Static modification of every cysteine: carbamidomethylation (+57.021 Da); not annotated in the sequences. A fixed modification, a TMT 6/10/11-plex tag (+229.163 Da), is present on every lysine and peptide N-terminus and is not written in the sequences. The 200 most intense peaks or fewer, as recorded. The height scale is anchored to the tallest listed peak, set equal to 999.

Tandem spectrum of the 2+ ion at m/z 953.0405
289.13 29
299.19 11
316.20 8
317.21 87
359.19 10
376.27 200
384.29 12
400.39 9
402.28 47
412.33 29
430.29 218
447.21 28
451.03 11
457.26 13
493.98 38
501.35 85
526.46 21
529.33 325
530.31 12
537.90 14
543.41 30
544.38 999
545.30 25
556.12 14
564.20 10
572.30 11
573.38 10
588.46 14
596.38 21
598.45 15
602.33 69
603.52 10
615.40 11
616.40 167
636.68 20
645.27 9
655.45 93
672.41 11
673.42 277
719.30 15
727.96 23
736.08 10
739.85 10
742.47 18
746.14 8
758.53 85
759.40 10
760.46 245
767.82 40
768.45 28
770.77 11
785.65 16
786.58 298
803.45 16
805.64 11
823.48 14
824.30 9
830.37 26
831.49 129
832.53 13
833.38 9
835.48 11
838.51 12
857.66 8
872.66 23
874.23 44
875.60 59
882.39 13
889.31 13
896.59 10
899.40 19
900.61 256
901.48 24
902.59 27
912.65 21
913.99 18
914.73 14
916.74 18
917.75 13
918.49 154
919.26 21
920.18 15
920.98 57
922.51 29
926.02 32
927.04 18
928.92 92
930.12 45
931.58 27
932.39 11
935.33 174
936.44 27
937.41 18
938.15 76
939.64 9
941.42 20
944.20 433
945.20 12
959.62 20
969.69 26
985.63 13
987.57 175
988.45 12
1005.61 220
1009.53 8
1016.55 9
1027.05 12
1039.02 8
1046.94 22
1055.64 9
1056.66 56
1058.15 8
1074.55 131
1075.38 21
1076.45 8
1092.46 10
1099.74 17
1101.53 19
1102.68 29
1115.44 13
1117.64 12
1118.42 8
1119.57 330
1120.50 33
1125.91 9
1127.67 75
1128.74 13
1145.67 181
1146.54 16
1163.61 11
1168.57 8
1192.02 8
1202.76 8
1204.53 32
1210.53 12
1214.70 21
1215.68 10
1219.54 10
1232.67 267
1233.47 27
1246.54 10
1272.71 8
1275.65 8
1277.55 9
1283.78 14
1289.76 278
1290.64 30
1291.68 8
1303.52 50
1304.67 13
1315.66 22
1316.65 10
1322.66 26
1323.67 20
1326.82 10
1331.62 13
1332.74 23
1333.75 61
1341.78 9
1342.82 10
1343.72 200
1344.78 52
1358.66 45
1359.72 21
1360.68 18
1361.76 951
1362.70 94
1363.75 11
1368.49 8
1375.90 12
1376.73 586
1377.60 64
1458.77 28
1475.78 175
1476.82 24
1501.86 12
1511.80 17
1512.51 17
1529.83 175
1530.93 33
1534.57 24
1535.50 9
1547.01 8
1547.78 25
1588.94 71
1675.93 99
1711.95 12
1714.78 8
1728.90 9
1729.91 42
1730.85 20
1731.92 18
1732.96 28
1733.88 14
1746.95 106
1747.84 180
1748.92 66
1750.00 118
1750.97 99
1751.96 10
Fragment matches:
376.27,y1 +K
447.21,y2 +A
544.38,y3 +P
760.46,y5 +SE
831.49,y6 +A
918.49,y7 +S
1005.61,y8 +S
1119.57,y9 +N
1289.76,y11 +GL
1376.73,y12 +S
1475.78,y13 +V
1588.94,y14 +L
317.21,b1 +S
430.29,b2 +L
529.33,b3 +V
616.40,b4 +S
786.58,b6 +GL
900.61,b7 +N
987.57,b8 +S
1074.55,b9 +S
1145.67,b10 +A
1361.76,b12 +SE
1529.83,b14 +PA
526.46,y3-18
1358.66,y12-18
412.33,b2-18
768.45,b6-18
969.69,b8-18
1056.66,b9-18
1127.67,b10-18
1343.72,b12-18
289.13,a1
402.28,a2
501.35,a3
758.53,a6
959.62,a8
1333.75,a12
655.45,b5-18 or y4-18
673.42,y4 or b5
1232.67,y10 or b11
944.20,parent-18(2+)
530.31,b3 13C
545.30,y3 13C
832.53,y6 13C
988.45,b8 13C
1075.38,b9 13C
1120.50,y9 13C
1128.74,b10-18 13C
1146.54,b10 13C
1290.64,y11 13C
1362.70,b12 13C
1377.60,y12 13C
1476.82,y13 13C
1530.93,b14 13C
Interpretation: SLVSGLNSSASEPAK
Certainty: firm, 99%
Other contenders: none found
Modifications: only the fixed ones
Calculated mass: 1904.0621 Da
Error: +2.3 ppm
Share of listed intensity explained: 72%
Cleavages seen: 12 of 14
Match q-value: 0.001
Protein match: N(6)-adenosine-methyltransferase catalytic subunit METTL3 (METTL3, Q86U44)
Protein positions: 193-207
Protein's organism: Homo sapiens
Neutral mass: 1904.066 Da
Peptide ends: one end was not made by the enzyme

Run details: Taxonomy: Homo sapiens. Conditions of this sample: run type: fraction series; strain: Jurkat; material: cells; health: T-cell acute lymphoblastic leukemia cell line; time: 4 hours; tmt channels: vehicle (DMSO) x3, ALV1 1 µM, ALV2 1 µM; fraction: 9. Enzyme used for proteolysis: trypsin. Mass spectrometer: Orbitrap Fusion Lumos. Fragmentation method: CID. Expect fragment mass errors of up to 0.5 m/z.